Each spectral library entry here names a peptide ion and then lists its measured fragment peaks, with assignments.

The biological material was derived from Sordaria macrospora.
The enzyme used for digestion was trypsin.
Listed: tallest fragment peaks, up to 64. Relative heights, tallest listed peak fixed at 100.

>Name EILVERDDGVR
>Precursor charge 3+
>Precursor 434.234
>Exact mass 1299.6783
Ion m/z    RA         ion
102.054    2          a1
110.071    2
112.087    2          immonium R-NH3
120.081    1
129.066    6
129.102    9
130.086    2
147.112    2
158.092    4          y1-NH3
170.117    1
175.119    13         y1
185.164    10         int(LV-CO)
197.128    22
213.159    3          int(LV)
215.139    24         a2
218.151    1
225.123    2          b2-H2O
243.134    4          b2
301.827    4
331.208    22         y3
338.206    5          b3-H2O
425.747    2
446.235    7          y4
462.273    5
500.244    2          int(VERD)
516.206    3          int(ERDD)
543.250    1          y5-H2O
561.267    4          y5
576.356    3
586.322    2          y10(2+)
613.329    3
615.274    7
644.296    1
672.295    4
700.335    1          y6-NH3
717.364    18         y6
728.357    10
739.419    5
771.352    2
785.380    2
786.368    1
828.394    10         y7-H2O
829.374    4          y7-NH3
846.404    70         y7
856.449    2
884.443    3
928.438    2          y8-NH3
945.473    100        y8
1040.550   2          y9-H2O
1058.556   87         y9
Chance of being right: 99%

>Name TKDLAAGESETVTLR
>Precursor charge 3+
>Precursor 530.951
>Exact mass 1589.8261
Ion m/z    RA         ion
129.066    3          int(AG)
129.102    25
130.050    3
143.082    3          int(AA)
147.113    3
159.077    3          int(GE-CO)
159.113    44
170.045    3
171.077    4
173.129    10         int(TV-CO)
175.119    19         y1
187.071    13         int(GE)
187.108    5
189.087    7          int(ES-CO)
199.071    7          int(ES-H2O)
201.123    9          int(TV)
215.139    3          int(TL)
217.082    12         int(ES)
229.118    10         int(DL)
229.166    2
230.149    7          b2
256.093    3          int(GES-H2O)
258.110    3          int(AGE)
274.103    2          int(GES)
288.203    11         y2
300.120    3
300.156    11         int(DLA)
345.178    5          b3
371.193    6          int(DLAA)
372.225    2          y3-NH3
389.250    57         y3
394.220    3          y7-H2O(2+)
416.214    2
456.241    3
458.260    5          b4
487.254    2          y9-H2O(2+)
488.319    45         y4
511.286    2          b5-H2O
529.298    12         b5
545.339    5
589.366    100        y5
600.338    11         b6
601.329    2
632.353    4
639.344    3          b7-H2O
657.357    13         b7
685.353    2
700.402    13         y6-H2O
718.407    35         y6
745.438    4
786.395    12         b8
787.428    21         y7-H2O
805.441    52         y7
855.426    6          b9-H2O
873.443    6
903.492    6
960.543    9
973.483    7
991.508    10         y9
1002.472   5          b10
1031.565   5
1044.525   3          y10-H2O
1062.537   2          y10
1085.514   3          b11-H2O
Chance of being right: 98%

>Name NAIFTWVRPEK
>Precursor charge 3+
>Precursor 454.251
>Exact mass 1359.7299
Ion m/z    RA         ion
99.055     6
113.071    9
115.050    3
120.081    79         immonium F
124.039    6
129.102    8          y1-H2O
130.086    10         y1-NH3
141.066    29
147.113    11         y1
157.134    15
158.092    87         a2
159.091    18         immonium W
169.061    9          b2-NH3
175.118    4
176.107    21
186.087    42         b2
221.128    26         int(FT-CO)
233.164    28         int(IF-CO)
237.123    24
240.134    9
249.123    18         int(FT)
254.151    8
260.139    9          int(TW-CO)
261.160    13         int(IF)
265.117    12
288.132    8          int(TW)
299.171    13         b3
301.841    4
342.181    10
373.211    12         y3
399.216    8          y6-NH3(2+)
407.732    24         y6(2+)
417.193    6
419.564    5
422.893    4
425.262    6
442.256    3          int(WVR)
449.254    4          y7-H2O(2+)
458.255    37         y7(2+)
500.281    4
522.782    12         y8-H2O(2+)
529.308    24         y4
531.789    41         y8(2+)
543.304    3          int(TWVR)
581.348    11
614.264    3
616.251    3
628.377    66         y5
668.350    4
686.360    9
690.368    7
729.424    3
769.399    8
787.414    17
814.456    100        y6
897.497    4          y7-H2O
915.503    79         y7
916.485    18
925.483    5
934.478    5
1044.570   3          y8-H2O
1062.571   26         y8
1072.546   11
1326.687   13
Chance of being right: 99%